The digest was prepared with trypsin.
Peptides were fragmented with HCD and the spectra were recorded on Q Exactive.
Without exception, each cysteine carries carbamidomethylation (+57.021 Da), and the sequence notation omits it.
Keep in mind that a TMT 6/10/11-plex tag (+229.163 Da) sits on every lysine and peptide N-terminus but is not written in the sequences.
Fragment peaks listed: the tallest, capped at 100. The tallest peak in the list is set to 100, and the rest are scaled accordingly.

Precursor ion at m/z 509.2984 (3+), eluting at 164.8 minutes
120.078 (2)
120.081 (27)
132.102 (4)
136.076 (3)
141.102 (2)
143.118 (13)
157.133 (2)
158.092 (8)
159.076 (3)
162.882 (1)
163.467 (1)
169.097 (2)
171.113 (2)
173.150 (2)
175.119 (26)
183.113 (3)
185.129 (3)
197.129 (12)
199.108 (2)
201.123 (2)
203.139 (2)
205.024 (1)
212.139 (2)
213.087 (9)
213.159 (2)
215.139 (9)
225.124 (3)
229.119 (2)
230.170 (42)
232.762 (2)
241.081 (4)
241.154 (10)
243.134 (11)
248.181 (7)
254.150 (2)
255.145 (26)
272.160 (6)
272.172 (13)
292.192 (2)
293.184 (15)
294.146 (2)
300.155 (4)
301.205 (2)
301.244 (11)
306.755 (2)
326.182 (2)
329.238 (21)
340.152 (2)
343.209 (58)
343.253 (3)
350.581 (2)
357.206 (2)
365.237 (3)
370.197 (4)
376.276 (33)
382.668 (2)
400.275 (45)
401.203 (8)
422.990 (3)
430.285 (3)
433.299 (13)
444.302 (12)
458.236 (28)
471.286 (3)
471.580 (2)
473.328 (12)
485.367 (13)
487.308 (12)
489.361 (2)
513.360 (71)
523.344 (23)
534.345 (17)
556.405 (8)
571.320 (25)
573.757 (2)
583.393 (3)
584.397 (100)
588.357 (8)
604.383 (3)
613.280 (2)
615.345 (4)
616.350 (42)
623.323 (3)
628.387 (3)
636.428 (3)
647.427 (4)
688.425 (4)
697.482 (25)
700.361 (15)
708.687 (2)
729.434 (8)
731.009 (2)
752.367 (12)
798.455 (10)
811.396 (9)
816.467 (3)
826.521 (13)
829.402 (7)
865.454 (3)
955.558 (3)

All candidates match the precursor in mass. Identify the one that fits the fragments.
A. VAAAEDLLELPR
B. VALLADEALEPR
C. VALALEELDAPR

C, peptide VALALEELDAPR. Matches (b and y ions) = 4 for A, 7 for B and 14 for C.

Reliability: 99%
Matched peaks: 141.102 = int AP-28, 157.133 = int AL-28, 158.092 = y(1)-17, 169.097 = int AP, 175.119 = y(1), 185.129 = int AL, 201.123 = int LD-28, 215.139 = int LE-28, 225.124 = int LE-18, 229.119 = int LD, 230.170 = intact tag, 243.134 = int LE, 255.145 = y(2)-17, 272.172 = y(2), 300.155 = int LDA, 301.244 = a(1), 326.182 = y(3)-17, 329.238 = b(1), 343.209 = y(3), 400.275 = b(2), 458.236 = y(4), 485.367 = a(3), 513.360 = b(3), 556.405 = a(4), 571.320 = y(5), 584.397 = b(4), 697.482 = b(5), 700.361 = y(6), 811.396 = y(7)-18, 826.521 = b(6), 829.402 = y(7), 955.558 = b(7)